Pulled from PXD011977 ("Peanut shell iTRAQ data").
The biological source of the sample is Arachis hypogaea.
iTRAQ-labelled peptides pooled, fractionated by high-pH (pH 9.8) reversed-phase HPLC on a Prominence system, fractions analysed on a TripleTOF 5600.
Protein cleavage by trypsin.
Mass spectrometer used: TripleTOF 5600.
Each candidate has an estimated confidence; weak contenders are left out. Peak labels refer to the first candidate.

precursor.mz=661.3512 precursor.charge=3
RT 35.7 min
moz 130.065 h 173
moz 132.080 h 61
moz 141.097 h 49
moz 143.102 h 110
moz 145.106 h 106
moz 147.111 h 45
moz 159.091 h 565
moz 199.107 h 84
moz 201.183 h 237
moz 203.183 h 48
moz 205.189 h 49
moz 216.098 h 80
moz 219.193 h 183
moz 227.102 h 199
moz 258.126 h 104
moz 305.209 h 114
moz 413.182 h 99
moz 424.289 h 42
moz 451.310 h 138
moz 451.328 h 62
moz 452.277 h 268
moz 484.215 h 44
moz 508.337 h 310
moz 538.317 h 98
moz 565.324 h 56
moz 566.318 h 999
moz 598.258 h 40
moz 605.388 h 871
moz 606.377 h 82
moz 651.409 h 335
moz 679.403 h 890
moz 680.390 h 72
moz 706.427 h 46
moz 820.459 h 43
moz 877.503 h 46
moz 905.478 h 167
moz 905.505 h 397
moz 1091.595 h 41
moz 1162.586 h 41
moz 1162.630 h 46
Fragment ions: y1 at 451.310 | y2 at 508.337 | y3 at 605.388 | y4 at 706.427 | b1 at 452.277 | b2 at 566.318 | b3 at 679.403 | b5 at 905.505 | b6 at 1091.595 | b7 at 1162.630 | a1 at 424.289 | a2 at 538.317 | a3 at 651.409 | a5 at 877.503 | int(TP) at 199.107 | int(NT) at 216.098 | int(PE) at 227.102 | int(PEW) at 413.182 | int(PEWA) at 484.215 | int(PEWAN) at 598.258 | immonium W at 159.091 | tag ion at 305.209
Candidates, best first:
1. (itraq8)-FNIPEWANTPGK(itraq8) | 0.99
Mods: an iTRAQ 8-plex tag on the N-terminus and an iTRAQ 8-plex tag on K12 | Backbone bonds with an ion: 10 of 11 | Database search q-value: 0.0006 | Source protein: Uncharacterized protein (Ahy_B05g074259, A0A444YYC7) | Protein's organism: Arachis hypogaea | Observed mass: 1981.032 Da